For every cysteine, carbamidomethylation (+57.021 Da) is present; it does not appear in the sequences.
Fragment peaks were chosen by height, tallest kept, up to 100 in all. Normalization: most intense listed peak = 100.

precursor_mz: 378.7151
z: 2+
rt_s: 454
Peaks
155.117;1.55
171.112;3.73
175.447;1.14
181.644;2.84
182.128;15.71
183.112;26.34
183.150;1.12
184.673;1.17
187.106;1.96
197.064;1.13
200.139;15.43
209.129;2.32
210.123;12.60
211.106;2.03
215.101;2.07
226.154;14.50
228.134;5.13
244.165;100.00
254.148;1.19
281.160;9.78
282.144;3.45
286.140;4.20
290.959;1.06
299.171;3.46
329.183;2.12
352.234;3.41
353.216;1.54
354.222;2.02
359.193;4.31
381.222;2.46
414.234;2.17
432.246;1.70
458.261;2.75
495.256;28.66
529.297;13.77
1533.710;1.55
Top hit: QVAVDPK (near certain, 99%)
Modifications: none; Formula: C33H57N9O11; Monoisotopic mass: 755.4178 Da; Matched intensity: 76%; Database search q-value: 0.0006; Protein: Vacuolar protein sorting-associated protein 1 (VPS1, P21576); Protein positions: 552-558; Organism: Saccharomyces cerevisiae; Measured neutral mass: 755.416 Da
Fragment assignments:
244.165	y2
495.256	b5-H2O
200.139	a2
226.154	y2-H2O
529.297	y5
210.123	b2-H2O
281.160	b3-H2O
228.134	b2
359.193	y3
286.140	internal AVD
171.112	internal VA
299.171	b3
282.144	b3-NH3
458.261	y4
215.101	internal VD
211.106	b2-NH3
187.106	internal VD-CO

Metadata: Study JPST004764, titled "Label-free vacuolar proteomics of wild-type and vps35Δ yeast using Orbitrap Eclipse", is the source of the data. The specimen is from Saccharomyces cerevisiae. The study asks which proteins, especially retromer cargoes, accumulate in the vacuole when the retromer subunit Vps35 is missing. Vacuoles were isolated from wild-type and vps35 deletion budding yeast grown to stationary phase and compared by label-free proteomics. Conditions of this sample: strain: BY4741; material: isolated vacuoles; genotype: wild type; time: stationary phase. Digested with trypsin. Fragment spectra were generated by HCD and measured on Orbitrap Eclipse.